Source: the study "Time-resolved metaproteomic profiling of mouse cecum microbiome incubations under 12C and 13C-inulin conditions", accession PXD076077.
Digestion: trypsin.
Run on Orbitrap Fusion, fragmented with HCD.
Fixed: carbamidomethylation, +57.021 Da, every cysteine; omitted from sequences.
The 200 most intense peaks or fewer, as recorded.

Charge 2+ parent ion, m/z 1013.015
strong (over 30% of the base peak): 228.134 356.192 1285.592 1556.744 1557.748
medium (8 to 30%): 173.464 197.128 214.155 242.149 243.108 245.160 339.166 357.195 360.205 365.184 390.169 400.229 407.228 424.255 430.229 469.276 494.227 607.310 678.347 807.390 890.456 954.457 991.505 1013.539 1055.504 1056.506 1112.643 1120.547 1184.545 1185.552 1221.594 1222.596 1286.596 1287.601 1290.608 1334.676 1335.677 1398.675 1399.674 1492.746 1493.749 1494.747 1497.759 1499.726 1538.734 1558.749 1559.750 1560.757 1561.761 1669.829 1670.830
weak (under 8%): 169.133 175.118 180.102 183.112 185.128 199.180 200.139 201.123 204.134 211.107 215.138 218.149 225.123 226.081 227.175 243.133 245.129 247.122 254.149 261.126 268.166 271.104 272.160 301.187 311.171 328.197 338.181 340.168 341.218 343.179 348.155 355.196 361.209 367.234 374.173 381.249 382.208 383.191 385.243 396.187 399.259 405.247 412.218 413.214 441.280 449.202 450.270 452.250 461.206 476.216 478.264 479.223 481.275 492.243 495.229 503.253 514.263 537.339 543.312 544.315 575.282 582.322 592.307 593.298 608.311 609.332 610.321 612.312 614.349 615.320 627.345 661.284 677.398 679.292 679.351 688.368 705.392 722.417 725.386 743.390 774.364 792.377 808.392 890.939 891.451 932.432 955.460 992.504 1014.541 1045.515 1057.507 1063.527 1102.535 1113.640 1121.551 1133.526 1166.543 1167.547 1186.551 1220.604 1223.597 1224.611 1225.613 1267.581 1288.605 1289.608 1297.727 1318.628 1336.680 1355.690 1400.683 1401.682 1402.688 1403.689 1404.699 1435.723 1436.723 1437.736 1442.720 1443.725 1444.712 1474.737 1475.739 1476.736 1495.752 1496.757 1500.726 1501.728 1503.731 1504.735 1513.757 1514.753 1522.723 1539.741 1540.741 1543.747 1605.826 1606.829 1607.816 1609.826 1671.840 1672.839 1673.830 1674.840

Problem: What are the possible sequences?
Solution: LNQIGTLTETFEAIEM(+15.99)AK (near certain)

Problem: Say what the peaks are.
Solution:
185.128 → internal AI
197.128 → internal TL-H2O
200.139 → a2
201.123 → y2-NH3
211.107 → b2-NH3
214.155 → internal QI-CO
215.138 → internal TL
218.149 → y2
225.123 → internal IE-H2O
228.134 → b2
242.149 → internal QI
243.108 → internal NQ
243.133 → internal IE
254.149 → internal IGT-H2O
272.160 → internal IGT
301.187 → y3-CH4SO
328.197 → a3
338.181 → b3-H2O
339.166 → b3-NH3
340.168 → b3-NH3 isotope
348.155 → y3-NH3
356.192 → b3
357.195 → b3 isotope
365.184 → y3
385.243 → internal IGTL
390.169 → internal IEM(+15.99)
413.214 → internal NQIG
430.229 → y4-CH4SO
441.280 → a4
449.202 → internal TFEA
452.250 → b4-NH3
461.206 → internal AIEM(+15.99)
469.276 → b4
476.216 → y4-H2O
494.227 → y4
495.229 → y4 isotope
543.312 → y5-CH4SO
544.315 → y5-CH4SO isotope
607.310 → y5
608.311 → y5 isotope
609.332 → b6-H2O
610.321 → b6-NH3
614.349 → y6-CH4SO
627.345 → b6
678.347 → y6
679.351 → y6 isotope
722.417 → b7-H2O
743.390 → y7-CH4SO
807.390 → y7
808.392 → y7 isotope
890.456 → y8-CH4SO
890.939 → y16-NH3++
891.451 → y8-CH4SO isotope
954.457 → y8
955.460 → y8 isotope
991.505 → y9-CH4SO
992.504 → y9-CH4SO isotope
1055.504 → y9
1056.506 → y9 isotope
1057.507 → y9 2nd isotope
1120.547 → y10-CH4SO
1121.551 → y10-CH4SO isotope
1166.543 → y10-H2O
1167.547 → y10-H2O isotope
1184.545 → y10
1185.552 → y10 isotope
1186.551 → y10 2nd isotope
1221.594 → y11-CH4SO
1222.596 → y11-CH4SO isotope
1223.597 → y11-CH4SO 2nd isotope
1224.611 → y11-CH4SO 3rd isotope
1267.581 → y11-H2O
1285.592 → y11
1286.596 → y11 isotope
1287.601 → y11 2nd isotope
1288.605 → y11 3rd isotope
1334.676 → y12-CH4SO
1335.677 → y12-CH4SO isotope
1336.680 → y12-CH4SO 2nd isotope
1398.675 → y12
1399.674 → y12 isotope
1400.683 → y12 2nd isotope
1401.682 → y12 3rd isotope
1435.723 → y13-CH4SO
1436.723 → y13-CH4SO isotope
1437.736 → y13-CH4SO 2nd isotope
1492.746 → y14-CH4SO
1493.749 → y14-CH4SO isotope
1494.747 → y14-CH4SO 2nd isotope
1495.752 → y14-CH4SO 3rd isotope
1499.726 → y13
1500.726 → y13 isotope
1501.728 → y13 2nd isotope
1538.734 → y14-H2O
1539.741 → y14-H2O isotope
1540.741 → y14-H2O 2nd isotope
1556.744 → y14
1557.748 → y14 isotope
1558.749 → y14 2nd isotope
1559.750 → y14 3rd isotope
1605.826 → y15-CH4SO
1606.829 → y15-CH4SO isotope
1669.829 → y15
1670.830 → y15 isotope
1671.840 → y15 2nd isotope
1672.839 → y15 3rd isotope

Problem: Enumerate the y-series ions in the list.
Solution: y2, y3, y4, y5, y6, y7, y8, y9, y10, y11, y12, y13, y14 and y15.